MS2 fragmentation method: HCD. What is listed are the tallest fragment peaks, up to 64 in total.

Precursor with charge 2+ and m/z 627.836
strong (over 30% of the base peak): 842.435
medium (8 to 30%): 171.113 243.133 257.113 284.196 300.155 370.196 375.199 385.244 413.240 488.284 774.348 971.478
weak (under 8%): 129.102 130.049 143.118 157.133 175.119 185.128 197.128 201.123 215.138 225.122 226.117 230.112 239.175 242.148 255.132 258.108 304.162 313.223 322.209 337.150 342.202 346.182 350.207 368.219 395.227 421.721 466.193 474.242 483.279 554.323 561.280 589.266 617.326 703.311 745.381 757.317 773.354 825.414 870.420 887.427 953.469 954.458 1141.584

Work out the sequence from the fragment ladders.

Neutral precursor mass: 1253.657 Da, from m/z 627.836 at charge 2+.

The y series goes from the C-terminus, and its starting value is water plus a proton (19.018):
y1 175.119: +156.101 = R
y2 304.162: +129.043 = E
y3 375.199: +71.037 = A
y4 488.284: +113.085 = L/I
y5 617.326: +129.042 = E
y6 745.381: +128.055 = Q
y7 842.435: +97.054 = P
y8 971.478: +129.043 = E
y10 1141.584: +170.106 = a gap consistent with A + V, or G + L/I
Remainder from the last y ion to MH+: 113.08 = L/I

b series from the N-terminal end, starting value H+ (1.007):
b2 171.113: +170.106 = a gap consistent with A + V, or G + L/I
b3 284.196: +113.083 = L/I
b4 413.240: +129.044 = E

b 171.113 plus y 1141.584 differs from the neutral mass plus two protons by 57.03 = G

For the matched peptide, LGLEPQELAER, the calculated mass is 1253.662 Da. Telling L from I takes more than these masses.

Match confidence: confident
Ions assigned: a2 = 143.118; LA-CO internal = 157.133; b2 = 171.113; y1 = 175.119; LA internal = 185.128; LE-CO internal = 215.138; LE-H2O internal = 225.122; PQ internal = 226.117; QE-CO internal = 230.112; LE internal = 243.133; QE internal = 258.108; b3 = 284.196; GLE internal = 300.155; y2 = 304.162; y3 = 375.199; a4 = 385.244; b4-H2O = 395.227; b4 = 413.240; y7++ = 421.721; y4 = 488.284; y5 = 617.326; y6 = 745.381; y7-NH3 = 825.414; y7 = 842.435; y8-H2O = 953.469; y8-NH3 = 954.458; y8 = 971.478; y10 = 1141.584